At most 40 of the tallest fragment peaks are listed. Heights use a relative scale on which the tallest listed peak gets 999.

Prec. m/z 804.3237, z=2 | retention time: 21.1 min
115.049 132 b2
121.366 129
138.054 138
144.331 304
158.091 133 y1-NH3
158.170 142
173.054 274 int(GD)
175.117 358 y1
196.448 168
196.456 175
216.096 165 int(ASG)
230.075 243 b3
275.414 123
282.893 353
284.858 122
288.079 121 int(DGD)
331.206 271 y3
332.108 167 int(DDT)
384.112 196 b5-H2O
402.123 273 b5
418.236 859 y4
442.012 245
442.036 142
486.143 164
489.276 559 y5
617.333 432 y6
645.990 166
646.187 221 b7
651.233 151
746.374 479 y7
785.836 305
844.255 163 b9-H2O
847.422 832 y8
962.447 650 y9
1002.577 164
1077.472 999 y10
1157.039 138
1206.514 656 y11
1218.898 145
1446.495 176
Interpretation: GGDGDEDDTEQASGVR, 0.99
Modified residues: none
Calculated mass: 1606.6343 Da
Precursor mass error: -0.9 ppm
Intensity explained: 70%
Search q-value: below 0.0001
Protein's organism: Sparus aurata

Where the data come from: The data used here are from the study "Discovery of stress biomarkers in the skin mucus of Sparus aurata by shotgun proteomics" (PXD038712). Sample organism: Sparus aurata. Sample details: material: skin mucus; treatment: hypoxia. The digestion used trypsin. Data were collected on Q Exactive.